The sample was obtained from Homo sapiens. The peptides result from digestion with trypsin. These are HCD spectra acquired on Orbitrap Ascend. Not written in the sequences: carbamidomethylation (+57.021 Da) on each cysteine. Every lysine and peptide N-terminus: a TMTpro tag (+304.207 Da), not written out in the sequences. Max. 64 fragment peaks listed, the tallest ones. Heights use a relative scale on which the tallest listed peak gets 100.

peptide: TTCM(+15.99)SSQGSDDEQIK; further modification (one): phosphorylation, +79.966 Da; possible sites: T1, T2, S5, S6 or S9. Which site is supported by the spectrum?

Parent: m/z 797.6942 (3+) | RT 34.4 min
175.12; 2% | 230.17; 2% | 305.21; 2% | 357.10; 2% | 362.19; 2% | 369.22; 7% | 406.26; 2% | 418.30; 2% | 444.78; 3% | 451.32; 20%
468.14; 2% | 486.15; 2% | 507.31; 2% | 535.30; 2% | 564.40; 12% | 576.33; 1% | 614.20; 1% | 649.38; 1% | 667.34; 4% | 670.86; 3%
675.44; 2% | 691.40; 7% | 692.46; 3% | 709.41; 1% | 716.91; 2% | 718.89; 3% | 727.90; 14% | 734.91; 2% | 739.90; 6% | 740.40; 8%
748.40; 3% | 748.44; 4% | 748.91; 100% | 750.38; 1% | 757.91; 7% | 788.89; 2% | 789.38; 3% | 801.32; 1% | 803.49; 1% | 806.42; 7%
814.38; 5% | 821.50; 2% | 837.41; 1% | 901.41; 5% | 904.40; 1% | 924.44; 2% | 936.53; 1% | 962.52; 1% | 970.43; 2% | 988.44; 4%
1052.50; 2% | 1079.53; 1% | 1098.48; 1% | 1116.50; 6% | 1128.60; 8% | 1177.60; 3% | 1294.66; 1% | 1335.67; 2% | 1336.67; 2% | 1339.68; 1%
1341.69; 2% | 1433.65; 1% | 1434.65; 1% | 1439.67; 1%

The signal assigned to b(6) at 988.44 and b(7) at 1116.50 is compatible with S9 and not with S6. The ion evidence from b(5) at 901.41, b(6) at 988.44 and b(7) at 1116.50 matches a modified S9 and not a modification on S5. What is seen for b(5) at 901.41, b(6) at 988.44 and b(7) at 1116.50 fits S9 and does not fit T2. The site is S9: TTCM(+15.99)SSQGS(+79.97)DDEQIK.

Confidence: 99%
Labelled peaks: [(305.21, "tag ion"), (406.26, "b(1)"), (451.32, "y(1)"), (507.31, "b(2)"), (564.40, "y(2)"), (667.34, "b(3)"), (675.44, "y(3)-NH3"), (692.46, "y(3)"), (750.38, "b(4)-CH4SO"), (803.49, "y(4)-H2O"), (814.38, "b(4)"), (821.50, "y(4)"), (837.41, "b(5)-CH4SO"), (901.41, "b(5)"), (924.44, "b(6)-CH4SO"), (936.53, "y(5)"), (970.43, "b(6)-H2O"), (988.44, "b(6)"), (1052.50, "b(7)-CH4SO"), (1098.48, "b(7)-H2O"), (1116.50, "b(7)"), (1177.60, "y(8)-H3PO4")]